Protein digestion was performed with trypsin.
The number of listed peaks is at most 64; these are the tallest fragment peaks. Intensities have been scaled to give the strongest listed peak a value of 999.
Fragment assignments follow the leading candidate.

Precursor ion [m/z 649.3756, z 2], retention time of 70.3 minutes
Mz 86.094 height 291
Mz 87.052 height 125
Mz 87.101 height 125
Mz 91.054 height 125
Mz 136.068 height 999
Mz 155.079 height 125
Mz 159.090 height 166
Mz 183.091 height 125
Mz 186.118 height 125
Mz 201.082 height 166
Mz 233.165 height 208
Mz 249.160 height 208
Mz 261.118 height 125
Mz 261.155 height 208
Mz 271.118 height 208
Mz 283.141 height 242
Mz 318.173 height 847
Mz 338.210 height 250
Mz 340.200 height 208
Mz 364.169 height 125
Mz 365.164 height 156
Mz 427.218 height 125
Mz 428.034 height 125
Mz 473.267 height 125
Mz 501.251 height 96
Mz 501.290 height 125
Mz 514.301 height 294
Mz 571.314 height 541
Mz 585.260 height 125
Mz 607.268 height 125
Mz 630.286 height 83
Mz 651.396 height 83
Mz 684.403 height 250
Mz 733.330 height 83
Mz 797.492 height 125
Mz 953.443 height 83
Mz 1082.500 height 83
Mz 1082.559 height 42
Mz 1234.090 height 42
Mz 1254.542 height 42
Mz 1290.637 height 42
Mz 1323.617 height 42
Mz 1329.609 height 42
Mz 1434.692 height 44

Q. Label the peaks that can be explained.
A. 86.094 (imm(L/I)) | 261.155 (y3) | 318.173 (y4) | 338.210 (b3) | 514.301 (y6) | 571.314 (y7) | 684.403 (y8) | 797.492 (y9)

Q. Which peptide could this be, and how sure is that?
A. [Gln->pyro-Glu]-QILYLLGPVGGGK 0.90

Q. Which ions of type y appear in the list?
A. y3, y4, y6, y7, y8 and y9.

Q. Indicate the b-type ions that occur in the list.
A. b3.

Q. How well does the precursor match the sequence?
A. The computed m/z is 649.3794; the error is therefore -5.8 ppm.

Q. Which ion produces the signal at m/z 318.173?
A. It is y4 at m/z 318.173: the last 4 residues (GGGK), charge 1+.